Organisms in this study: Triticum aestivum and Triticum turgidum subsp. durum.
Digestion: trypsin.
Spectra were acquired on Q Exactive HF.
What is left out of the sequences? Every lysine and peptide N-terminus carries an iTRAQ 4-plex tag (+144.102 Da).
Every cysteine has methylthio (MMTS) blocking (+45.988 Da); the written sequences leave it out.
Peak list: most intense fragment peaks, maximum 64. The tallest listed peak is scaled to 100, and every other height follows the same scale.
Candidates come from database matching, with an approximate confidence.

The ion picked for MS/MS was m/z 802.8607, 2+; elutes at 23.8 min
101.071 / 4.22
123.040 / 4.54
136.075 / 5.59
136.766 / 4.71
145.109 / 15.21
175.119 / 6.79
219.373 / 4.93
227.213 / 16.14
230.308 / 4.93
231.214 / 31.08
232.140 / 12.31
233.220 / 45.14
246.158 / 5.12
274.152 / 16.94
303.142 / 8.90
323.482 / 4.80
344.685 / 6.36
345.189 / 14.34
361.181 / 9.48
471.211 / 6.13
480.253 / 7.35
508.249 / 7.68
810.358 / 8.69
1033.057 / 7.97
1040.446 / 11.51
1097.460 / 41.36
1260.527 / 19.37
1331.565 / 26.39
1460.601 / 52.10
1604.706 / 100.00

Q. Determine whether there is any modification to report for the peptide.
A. No, there is none to report.

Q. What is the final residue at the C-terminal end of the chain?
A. Arginine, written R.

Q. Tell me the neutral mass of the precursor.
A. Mass (neutral) 1603.707 Da, computed as (m/z − 1.00728) × 2.

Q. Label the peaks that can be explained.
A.
136.08 imm Y
145.11 whole tag
175.12 y1
232.14 y2
246.16 a1
274.15 b1
345.19 b2
361.18 y3
480.25 a3
508.25 b3
810.36 b7
1040.45 y10
1097.46 y11
1260.53 y12
1331.57 y13
1604.71 p

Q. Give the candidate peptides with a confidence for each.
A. EAYGGGMYAAEEGR (firm, 99%)

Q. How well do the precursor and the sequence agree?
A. Using the theoretical m/z of 802.8602, one obtains an error of +0.6 ppm.

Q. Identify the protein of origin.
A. Uncharacterized protein (TRITD_4Bv1G186600, A0A9R0WFZ2, Triticum turgidum), residues 113 to 126 (not unique: other genes encoding it, 3).

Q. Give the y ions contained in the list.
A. y1, y2, y3, y10, y11, y12 and y13.

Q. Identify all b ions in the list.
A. b1, b2, b3 and b7.